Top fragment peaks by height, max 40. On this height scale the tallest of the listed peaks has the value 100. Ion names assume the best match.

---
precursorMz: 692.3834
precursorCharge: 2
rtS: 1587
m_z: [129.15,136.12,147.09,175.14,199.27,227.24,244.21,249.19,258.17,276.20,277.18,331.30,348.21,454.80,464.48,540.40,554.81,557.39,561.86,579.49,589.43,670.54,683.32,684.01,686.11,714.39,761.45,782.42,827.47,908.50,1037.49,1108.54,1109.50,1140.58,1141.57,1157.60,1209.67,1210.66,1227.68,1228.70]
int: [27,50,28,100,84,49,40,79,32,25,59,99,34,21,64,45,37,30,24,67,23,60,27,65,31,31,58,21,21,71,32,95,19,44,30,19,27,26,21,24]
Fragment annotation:
- 175.14: y1
- 331.30: y2
- 557.39: y4
- 670.54: y5
- 464.48: y7^2
- 1157.60: y9
- 579.49: y9^2
- 227.24: b2
- 714.39: b6
- 827.47: b7
- 1209.67: b10
- 540.40: y4-NH3
- 782.42: y6-NH3
- 199.27: a2
- 683.32: p-H2O^2
Potential peptides: {"LITEQELPERR": 0.99}
Monoisotopic mass: 1382.7518 Da
Intensity explained: 43%
Bonds covered: 6 of 10
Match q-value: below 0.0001
Protein: Dynamin-binding protein (DNMBP, Q6XZF7)
Position in protein: 595-605
Taxon: Homo sapiens
Neutral mass: 1382.752 Da
Residues the ladder does not order: T3-E4, Q5-E6, P8-E9

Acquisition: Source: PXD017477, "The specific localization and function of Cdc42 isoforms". The sample under study is from Homo sapiens. Sample conditions: strain: HEK; material: cell lysate; extract: GFP-Trap immunoprecipitation, on-bead trypsin/LysC digest; time: 2 days after transfection. Enzyme: trypsin. Acquisition details: instrument Orbitrap Fusion, fragmentation HCD. The fragment scans are low resolution (about ±0.5 m/z).